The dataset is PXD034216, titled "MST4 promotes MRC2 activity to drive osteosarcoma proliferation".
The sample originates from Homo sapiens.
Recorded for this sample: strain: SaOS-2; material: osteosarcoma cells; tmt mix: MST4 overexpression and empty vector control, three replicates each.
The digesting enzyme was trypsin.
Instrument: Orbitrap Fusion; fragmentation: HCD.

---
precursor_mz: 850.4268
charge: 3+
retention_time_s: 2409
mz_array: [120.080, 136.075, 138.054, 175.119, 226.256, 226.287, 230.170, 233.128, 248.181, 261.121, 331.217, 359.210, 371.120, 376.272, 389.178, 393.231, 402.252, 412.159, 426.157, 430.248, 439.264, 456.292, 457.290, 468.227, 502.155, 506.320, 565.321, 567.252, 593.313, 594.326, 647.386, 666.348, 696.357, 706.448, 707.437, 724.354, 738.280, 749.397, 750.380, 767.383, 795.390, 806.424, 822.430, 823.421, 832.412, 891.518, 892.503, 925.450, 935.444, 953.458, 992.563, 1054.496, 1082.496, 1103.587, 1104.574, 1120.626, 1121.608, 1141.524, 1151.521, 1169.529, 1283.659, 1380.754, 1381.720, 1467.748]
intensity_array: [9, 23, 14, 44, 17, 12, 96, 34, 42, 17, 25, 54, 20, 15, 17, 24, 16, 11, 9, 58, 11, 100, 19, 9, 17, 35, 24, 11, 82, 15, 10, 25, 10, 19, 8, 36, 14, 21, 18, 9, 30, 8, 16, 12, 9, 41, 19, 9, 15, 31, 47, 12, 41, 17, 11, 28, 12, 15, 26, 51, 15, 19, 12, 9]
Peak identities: 175.119 = y_1 +R; 456.292 = y_4 +PAI; 706.448 = y_6 +LH; 891.518 = y_8 +GQ; 992.563 = y_9 +T; 1120.626 = y_10 +Q; 1380.754 = y_12 +PY; 1467.748 = y_13 +S; 393.231 = b_1 +(tmt)-Y; 506.320 = b_2 +L; 666.348 = b_3 +C(cam); 795.390 = b_4 +E; 953.458 = b_6 +GT; 1082.496 = b_7 +E; 1169.529 = b_8 +S; 439.264 = y_4-NH3; 1103.587 = y_10-NH3; 935.444 = b_6-H2O; 1151.521 = b_8-H2O; 233.128 = int(PY-CO); 261.121 = int(PY); 136.075 = Y immonium; 230.170 = tag ion
Best match: (tmt)-YLC(cam)EGTESPYQTGQLHPAIR
Posterior probability: 99%
Formula: C109[13C]4H174N29[15N]O35S
Mass error: +0.1 ppm
Share of listed intensity explained: 50%
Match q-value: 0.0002
Taxon: Homo sapiens
Observed mass: 2548.259 Da